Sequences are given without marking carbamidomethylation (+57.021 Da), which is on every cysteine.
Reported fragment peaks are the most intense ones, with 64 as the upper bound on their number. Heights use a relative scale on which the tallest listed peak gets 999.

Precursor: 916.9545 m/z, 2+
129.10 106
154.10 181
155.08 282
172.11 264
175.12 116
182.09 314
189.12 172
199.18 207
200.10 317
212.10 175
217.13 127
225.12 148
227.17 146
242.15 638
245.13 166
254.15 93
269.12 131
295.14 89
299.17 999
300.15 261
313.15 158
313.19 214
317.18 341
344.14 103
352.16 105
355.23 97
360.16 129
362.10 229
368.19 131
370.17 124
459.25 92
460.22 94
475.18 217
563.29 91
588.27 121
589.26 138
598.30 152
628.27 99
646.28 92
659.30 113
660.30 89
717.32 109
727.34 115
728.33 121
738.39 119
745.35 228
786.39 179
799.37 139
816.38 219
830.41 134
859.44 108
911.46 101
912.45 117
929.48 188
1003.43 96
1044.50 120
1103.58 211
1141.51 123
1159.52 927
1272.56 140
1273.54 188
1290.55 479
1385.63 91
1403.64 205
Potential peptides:
1) VGPNTFEALDDMLIQAV, almost certain
Modifications: none
Molecular formula: C81H129N19O27S
Calculated mass: 1831.9026 Da
Protein: HTH HARE-type domain-containing protein (NITMOv2_0042, A0A0K2G697)
Location: 154-170
Protein's organism: Nitrospira moscoviensis
Order not shown by the fragments: V1-P3, T5-E7, A16-V17
Fragment assignments: 299.17: y3-H2O | 1159.52: b11 | 1290.55: b12 | 317.18: y3 | 300.15: y3-NH3 | 362.10: int DDM | 745.35: b7 | 816.38: b8 | 475.18: int LDDM | 313.19: int IQA | 1403.64: b13 | 1273.54: b12-NH3 | 929.48: b9 | 189.12: y2 | 313.15: int PNT | 598.30: b6-H2O | 1272.56: b12-H2O | 799.37: b8-NH3 | 589.26: int PNTFE | 269.12: int GPN | 368.19: b4 | 360.16: int DML | 370.17: int GPNT | 1141.51: b11-H2O | 728.33: b7-NH3 | 1044.50: b10 | 912.45: b9-NH3 | 727.34: b7-H2O | 129.10: a2 | 344.14: int LDD | 911.46: b9-H2O | 355.23: int LIQ | 460.22: int PNTF | 254.15: b3 | 1385.63: b13-H2O | 295.14: int PNT-H2O | 660.30: int PNTFEA

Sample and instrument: The sample comes from Nitrospira moscoviensis. The digest was prepared with trypsin. Mass spectrometer: Q Exactive.